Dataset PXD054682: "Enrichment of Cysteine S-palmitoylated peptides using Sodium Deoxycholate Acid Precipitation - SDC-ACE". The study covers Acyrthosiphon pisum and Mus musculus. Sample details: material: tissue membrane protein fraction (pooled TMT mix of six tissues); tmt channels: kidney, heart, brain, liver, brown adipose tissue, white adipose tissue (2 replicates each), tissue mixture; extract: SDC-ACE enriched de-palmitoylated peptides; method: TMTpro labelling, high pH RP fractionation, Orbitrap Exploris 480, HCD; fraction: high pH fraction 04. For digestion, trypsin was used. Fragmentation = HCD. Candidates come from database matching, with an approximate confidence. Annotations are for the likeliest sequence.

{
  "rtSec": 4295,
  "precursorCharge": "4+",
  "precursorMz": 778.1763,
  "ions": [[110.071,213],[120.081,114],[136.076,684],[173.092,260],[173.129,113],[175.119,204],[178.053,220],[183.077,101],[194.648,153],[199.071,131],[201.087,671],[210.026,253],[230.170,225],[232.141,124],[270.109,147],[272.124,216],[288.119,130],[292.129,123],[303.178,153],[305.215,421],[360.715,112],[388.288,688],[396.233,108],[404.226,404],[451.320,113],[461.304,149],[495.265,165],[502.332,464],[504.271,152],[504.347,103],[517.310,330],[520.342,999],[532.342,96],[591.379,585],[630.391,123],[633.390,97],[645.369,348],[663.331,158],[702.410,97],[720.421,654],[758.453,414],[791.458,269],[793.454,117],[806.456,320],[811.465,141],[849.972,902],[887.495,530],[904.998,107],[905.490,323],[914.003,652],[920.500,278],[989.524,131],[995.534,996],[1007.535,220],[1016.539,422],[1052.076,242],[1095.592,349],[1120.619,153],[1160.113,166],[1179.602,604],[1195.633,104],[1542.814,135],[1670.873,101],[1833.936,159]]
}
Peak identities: 136.08 imm. Y, 173.09 int. TA, 175.12 y(1), 183.08 int. AE-H2O, 201.09 int. AE, 232.14 y(2), 270.11 int. AES-H2O, 272.12 int. AEA, 288.12 int. AES, 292.13 int. YQ, 303.18 y(3), 305.22 intact tag, 360.72 b(4)²⁺, 396.23 b(5)²⁺, 404.23 y(4), 495.27 b(7)-H2O²⁺, 502.33 b(2)-H2O, 504.27 b(7)²⁺, 504.35 int. K[TMTpro]A, 517.31 y(5), 520.34 b(2), 591.38 b(3), 633.39 int. K[TMTpro]AE, 645.37 y(6), 702.41 b(4)-H2O, 720.42 b(4), 758.45 y(7), 791.46 b(5), 806.46 y(11)²⁺, 811.47 int. YQSK[TMTpro], 849.97 y(12)²⁺, 887.50 y(8), 905.00 y(13)-H2O²⁺, 905.49 y(13)-NH3²⁺, 914.00 y(13)²⁺, 920.50 b(6), 989.52 b(7)-H2O, 995.53 y(14)²⁺, 1007.54 b(7), 1016.54 y(9), 1052.08 y(15)²⁺, 1095.59 y(16)²⁺, 1120.62 b(8), 1160.11 y(17)²⁺, 1179.60 y(10), 1195.63 y(18)²⁺
ID: SK[TMTpro]AEAESLYQSK[TMTpro]YEELQITAGR
Assignment confidence: firm, 98%
Molecular formula: C124[13C]14H223N31[15N]4O45; Mass error: +5.5 ppm; Cleavages seen: 20 of 21; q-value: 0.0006; Protein: Keratin, type II cytoskeletal 1 (KRT1, P04264); Protein positions: 365-386; Organism: Homo sapiens; Precursor neutral mass: 3108.676 Da; Order not shown by the fragments: S1-K2